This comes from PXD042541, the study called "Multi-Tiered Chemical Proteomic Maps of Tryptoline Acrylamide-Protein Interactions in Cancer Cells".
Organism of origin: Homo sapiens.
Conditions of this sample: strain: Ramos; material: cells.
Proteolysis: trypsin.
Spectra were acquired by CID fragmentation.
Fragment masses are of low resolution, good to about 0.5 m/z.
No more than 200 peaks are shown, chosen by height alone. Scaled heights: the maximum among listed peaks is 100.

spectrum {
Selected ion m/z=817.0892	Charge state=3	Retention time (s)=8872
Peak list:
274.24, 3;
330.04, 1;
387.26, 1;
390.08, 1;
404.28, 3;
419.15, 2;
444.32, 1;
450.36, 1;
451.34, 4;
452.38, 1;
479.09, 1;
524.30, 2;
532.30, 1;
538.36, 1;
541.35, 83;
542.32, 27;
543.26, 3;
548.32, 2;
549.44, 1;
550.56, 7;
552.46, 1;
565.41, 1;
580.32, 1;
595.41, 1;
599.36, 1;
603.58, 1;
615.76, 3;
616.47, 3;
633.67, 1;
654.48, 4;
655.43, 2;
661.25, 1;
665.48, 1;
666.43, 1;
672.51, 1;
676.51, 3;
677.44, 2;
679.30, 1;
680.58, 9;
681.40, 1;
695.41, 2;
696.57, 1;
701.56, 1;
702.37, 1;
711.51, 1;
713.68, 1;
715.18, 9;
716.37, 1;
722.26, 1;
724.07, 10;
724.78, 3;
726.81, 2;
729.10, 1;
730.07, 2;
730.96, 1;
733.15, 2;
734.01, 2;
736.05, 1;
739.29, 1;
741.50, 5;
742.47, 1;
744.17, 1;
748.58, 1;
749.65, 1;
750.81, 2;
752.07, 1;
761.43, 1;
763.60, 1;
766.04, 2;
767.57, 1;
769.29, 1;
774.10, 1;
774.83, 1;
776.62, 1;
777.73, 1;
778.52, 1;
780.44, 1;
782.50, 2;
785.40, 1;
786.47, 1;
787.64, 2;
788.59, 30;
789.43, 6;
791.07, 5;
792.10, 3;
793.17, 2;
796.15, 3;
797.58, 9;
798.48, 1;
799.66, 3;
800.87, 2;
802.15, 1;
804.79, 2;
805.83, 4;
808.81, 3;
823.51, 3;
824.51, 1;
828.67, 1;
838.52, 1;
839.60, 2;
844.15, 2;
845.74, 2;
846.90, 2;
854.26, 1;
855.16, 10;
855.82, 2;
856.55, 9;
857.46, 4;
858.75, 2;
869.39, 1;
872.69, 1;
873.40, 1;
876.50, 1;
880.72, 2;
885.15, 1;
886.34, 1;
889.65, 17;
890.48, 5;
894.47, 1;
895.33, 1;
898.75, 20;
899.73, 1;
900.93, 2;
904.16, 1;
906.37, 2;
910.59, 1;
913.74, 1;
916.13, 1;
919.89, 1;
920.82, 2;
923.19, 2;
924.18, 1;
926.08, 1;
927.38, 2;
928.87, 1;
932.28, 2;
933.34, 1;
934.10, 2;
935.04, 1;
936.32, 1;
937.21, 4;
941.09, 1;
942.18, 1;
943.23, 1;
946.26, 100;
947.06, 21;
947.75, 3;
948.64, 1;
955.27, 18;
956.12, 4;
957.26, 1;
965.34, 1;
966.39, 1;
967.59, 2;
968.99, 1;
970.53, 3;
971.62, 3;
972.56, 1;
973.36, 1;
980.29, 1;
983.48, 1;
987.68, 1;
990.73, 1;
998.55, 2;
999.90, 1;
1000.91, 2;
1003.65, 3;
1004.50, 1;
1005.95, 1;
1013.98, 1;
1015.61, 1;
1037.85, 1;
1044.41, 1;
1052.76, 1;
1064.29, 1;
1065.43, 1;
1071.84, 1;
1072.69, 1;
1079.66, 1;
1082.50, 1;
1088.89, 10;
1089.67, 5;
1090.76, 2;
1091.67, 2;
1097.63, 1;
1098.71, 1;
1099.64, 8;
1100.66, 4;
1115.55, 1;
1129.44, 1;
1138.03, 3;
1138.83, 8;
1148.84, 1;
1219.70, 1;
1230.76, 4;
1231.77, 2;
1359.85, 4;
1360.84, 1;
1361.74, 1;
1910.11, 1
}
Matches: {"[TMTpro]-VQYQFEMESFDSIPGLVR": 0.99}
Mass error: +5.6 ppm
Intensity explained: 59%
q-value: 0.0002
From protein: Breast cancer anti-estrogen resistance protein 3 (BCAR3, O75815)
Residues: 215-232
Neutral mass: 2448.246 Da
Residues whose order the peaks leave open: Q2-Q4, P14-L16
Peak assignments: 274.24 [y2]; 404.28 [b1]; 541.35 [y5]; 542.32 [y5 M+1]; 654.48 [y6]; 655.43 [y6 M+1]; 680.58 [b8^2+]; 715.18 [b9-H2O^2+]; 724.07 [b9^2+]; 741.50 [y7]; 742.47 [y7 M+1]; 788.59 [b10-H2O^2+]; 797.58 [b10^2+]; 823.51 [b4]; 824.51 [b4 M+1]; 839.60 [y8-NH3]; 855.16 [b11^2+]; 856.55 [y8]; 857.46 [y8 M+1]; 889.65 [b12-H2O^2+]; 898.75 [b12^2+]; 946.26 [b13-H2O^2+]; 955.27 [b13^2+]; 970.53 [b5]; 1088.89 [b16^2+]; 1099.64 [b6]; 1100.66 [b6 M+1]; 1138.03 [b17^2+]; 1230.76 [b7]; 1231.77 [b7 M+1]; 1359.85 [b8]; 1360.84 [b8 M+1]